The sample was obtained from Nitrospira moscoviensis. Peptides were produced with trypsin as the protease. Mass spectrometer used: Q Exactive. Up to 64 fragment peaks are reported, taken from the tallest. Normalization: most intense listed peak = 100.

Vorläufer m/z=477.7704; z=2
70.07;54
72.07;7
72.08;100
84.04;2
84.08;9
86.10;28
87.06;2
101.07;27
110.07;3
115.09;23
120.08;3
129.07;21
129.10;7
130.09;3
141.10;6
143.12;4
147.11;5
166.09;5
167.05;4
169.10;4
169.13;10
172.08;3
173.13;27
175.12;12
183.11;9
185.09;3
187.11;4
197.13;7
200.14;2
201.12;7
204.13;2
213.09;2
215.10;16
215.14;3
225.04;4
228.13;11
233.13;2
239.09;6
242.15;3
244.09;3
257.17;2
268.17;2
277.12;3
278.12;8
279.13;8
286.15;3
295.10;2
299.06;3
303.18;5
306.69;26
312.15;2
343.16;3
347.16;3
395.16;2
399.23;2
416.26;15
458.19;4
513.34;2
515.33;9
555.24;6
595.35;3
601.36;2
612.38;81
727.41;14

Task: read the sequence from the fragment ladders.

Taking the precursor at m/z 477.7704 with its charge of 2+, we get a neutral mass of 953.526 Da.

Stepping through the y ions from the C-terminus, beginning from water plus a proton (19.018):
y1 175.12: +156.10 = R
y2 303.18: +128.06 = Q
y3 416.26: +113.08 = L/I
y4 515.33: +99.07 = V
y5 612.38: +97.05 = P
y6 727.41: +115.03 = D
Subtract the last y ion from the whole peptide (MH+): 227.12 = a mass that would fit A + R, or L/I + N, or Q + V

In the b series, reading runs from the N-terminus and begins at a proton (1.007):
b(n) 129.07: +128.06 = a mass that would fit Q, or A + G
b(n) 228.13: +99.06 = V
b(n) 343.16: +115.03 = D

Together the steps give {128.06}VDPVLQR, with each open stretch written as its mass. L stands for leucine or isoleucine, which have the same mass.

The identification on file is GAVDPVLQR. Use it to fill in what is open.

128.06 Da is GA, whose residues add up to 128.059.
The peptide's calculated mass is 953.529 Da.

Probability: 0.99
Assignments: {"70.07": "imm P", "72.08": "imm V", "84.04": "imm Q-NH3", "86.10": "imm L/I", "101.07": "a2", "129.07": "b2", "169.13": "int(PV-CO)", "175.12": "y1", "185.09": "int(DP-CO)", "187.11": "int(VD-CO)", "197.13": "int(PV)", "200.14": "a3", "213.09": "int(DP)", "215.10": "int(VD)", "228.13": "b3", "242.15": "int(LQ)", "303.18": "y2", "306.69": "y5++", "312.15": "int(VDP)", "343.16": "b4", "399.23": "y3-NH3", "416.26": "y3", "515.33": "y4", "595.35": "y5-NH3", "612.38": "y5", "727.41": "y6"}